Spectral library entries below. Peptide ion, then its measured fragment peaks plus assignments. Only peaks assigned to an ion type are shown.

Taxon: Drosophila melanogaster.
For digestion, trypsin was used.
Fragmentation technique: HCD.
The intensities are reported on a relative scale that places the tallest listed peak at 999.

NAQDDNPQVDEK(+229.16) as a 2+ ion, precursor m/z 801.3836
158.093	301	a2
169.061	57	b2-NH3
186.087	186	b2
198.124	60	int PQ-CO
200.103	65	int AQ
226.119	319	int PQ
227.067	95	int DE-H2O
230.078	63	int DN
230.170	500	cleaved tag
244.093	131	int QD
245.077	61	int DE
297.120	101	b3-NH3
314.147	117	b3
315.130	67	int AQD
359.120	111	int QDD
376.276	347	y1
464.254	62	y6-NH3^2
472.768	69	y6^2
487.309	107	y2-H2O
505.320	559	y2
544.201	59	b5
602.336	53	y3-H2O
620.347	658	y3
719.416	506	y4
830.447	112	y5-NH3
847.473	154	y5
944.527	999	y6
1058.571	102	y7
1173.597	53	y8
1288.622	60	y9
P(correct): 0.99